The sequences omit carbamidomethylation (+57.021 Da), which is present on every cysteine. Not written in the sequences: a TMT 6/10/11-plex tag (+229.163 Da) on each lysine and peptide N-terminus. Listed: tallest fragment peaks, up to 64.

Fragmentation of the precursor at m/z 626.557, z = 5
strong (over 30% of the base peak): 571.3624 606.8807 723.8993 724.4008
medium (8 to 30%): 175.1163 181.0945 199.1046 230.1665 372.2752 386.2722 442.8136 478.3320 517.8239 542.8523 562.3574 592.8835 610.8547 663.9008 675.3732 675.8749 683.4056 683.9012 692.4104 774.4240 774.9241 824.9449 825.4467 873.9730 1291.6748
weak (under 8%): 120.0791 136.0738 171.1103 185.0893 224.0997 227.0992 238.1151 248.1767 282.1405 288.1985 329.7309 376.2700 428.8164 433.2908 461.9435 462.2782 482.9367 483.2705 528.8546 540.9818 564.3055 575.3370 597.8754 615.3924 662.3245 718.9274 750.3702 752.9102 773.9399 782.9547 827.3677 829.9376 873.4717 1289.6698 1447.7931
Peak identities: y1 = 175.1163; y4 = 564.3055; y6(2+) = 517.8239; y7(2+) = 575.3370; y8(2+) = 610.8547; y9(2+) = 675.3732; y10(2+) = 723.8993; y10(3+) = 482.9367; y11(2+) = 774.4240; y12(2+) = 824.9449; y13(2+) = 873.4717; b2(2+) = 329.7309; b3(2+) = 386.2722; b4(2+) = 442.8136; b5(2+) = 478.3320; b6(2+) = 542.8523; b7(2+) = 571.3624; b8(2+) = 606.8807; b9(2+) = 663.9008; b10(2+) = 692.4104; b7-H2O(2+) = 562.3574; b8-H2O(2+) = 597.8754; b10-H2O(2+) = 683.4056; b10-NH3(2+) = 683.9012; int(PT-CO) = 171.1103; int(PT-H2O) = 181.0945; int(PT) = 199.1046; int(PE) = 227.0992; F immonium = 120.0791; intact tag = 230.1665; y10(3+) 13C = 483.2705; y9(2+) 13C = 675.8749; y10(2+) 13C = 724.4008; y11(2+) 13C = 774.9241; y12(2+) 13C = 825.4467; y13(2+) 13C = 873.9730
Best candidate: AKIIAEGANGPTTPEADKIFLER (confidence 0.99)
Modified residues: only the fixed ones
Molecular formula: C132[13C]12H237N32[15N]3O41
Calculated monoisotopic mass: 3127.7850 Da
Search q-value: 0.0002
Taxon: Mus musculus
Residues the ladder does not order: A1-K2, K18-I19, F20-E22

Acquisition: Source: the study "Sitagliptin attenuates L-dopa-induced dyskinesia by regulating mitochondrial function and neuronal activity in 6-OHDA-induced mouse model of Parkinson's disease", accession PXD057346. Species: Mus musculus. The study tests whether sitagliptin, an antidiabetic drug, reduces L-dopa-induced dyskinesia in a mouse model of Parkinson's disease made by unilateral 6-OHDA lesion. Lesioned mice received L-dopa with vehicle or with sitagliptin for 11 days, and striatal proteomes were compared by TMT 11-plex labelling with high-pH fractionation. The digestion used trypsin. For these measurements the instrument was Orbitrap Exploris 240 and fragmentation was done by HCD.